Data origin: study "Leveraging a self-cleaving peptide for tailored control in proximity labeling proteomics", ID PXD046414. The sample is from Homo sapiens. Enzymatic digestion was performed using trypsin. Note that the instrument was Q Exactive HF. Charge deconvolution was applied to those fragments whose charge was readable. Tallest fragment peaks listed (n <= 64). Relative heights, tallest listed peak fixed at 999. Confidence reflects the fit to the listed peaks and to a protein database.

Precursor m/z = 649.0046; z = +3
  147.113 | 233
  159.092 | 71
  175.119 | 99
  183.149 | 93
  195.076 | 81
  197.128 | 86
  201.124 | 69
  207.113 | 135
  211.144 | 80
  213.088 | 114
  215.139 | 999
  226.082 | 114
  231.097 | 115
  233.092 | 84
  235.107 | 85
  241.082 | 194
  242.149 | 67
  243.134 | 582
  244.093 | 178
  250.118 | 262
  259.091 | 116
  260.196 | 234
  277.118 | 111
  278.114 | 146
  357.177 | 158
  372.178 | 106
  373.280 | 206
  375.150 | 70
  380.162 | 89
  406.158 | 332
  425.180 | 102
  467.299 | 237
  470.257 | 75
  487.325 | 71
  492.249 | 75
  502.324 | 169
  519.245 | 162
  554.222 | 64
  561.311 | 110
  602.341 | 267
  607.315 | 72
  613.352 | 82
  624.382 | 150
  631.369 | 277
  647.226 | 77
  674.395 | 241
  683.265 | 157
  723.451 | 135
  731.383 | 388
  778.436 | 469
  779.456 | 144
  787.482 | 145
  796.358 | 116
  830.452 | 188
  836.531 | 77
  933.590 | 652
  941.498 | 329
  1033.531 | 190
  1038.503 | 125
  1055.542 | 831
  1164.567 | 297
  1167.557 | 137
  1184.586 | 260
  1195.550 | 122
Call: EEENYSFLPLVHNIIK (confident, 99%)
Molecular formula: C90H137N21O27 | Precursor mass error: -3.8 ppm | Share of listed intensity explained: 24% | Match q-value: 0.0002 | Protein: Mediator of RNA polymerase II transcription subunit 9 (MED9, Q9NWA0) | Position in protein: 59-74 | Taxon: Homo sapiens | Residues the ladder does not order: N4-L8
Assigned peaks:
147.11: y(1)
231.10: a(2)
241.08: b(2)-H2O
259.09: b(2)
260.20: y(2)
373.28: y(3)
467.30: y(8)++
487.33: y(4)
561.31: internal-PLVHN
624.38: y(5)
647.23: b(5)-H2O
674.40: internal-PLVHNI
723.45: y(6)
779.46: y(13)++
836.53: y(7)
933.59: y(8)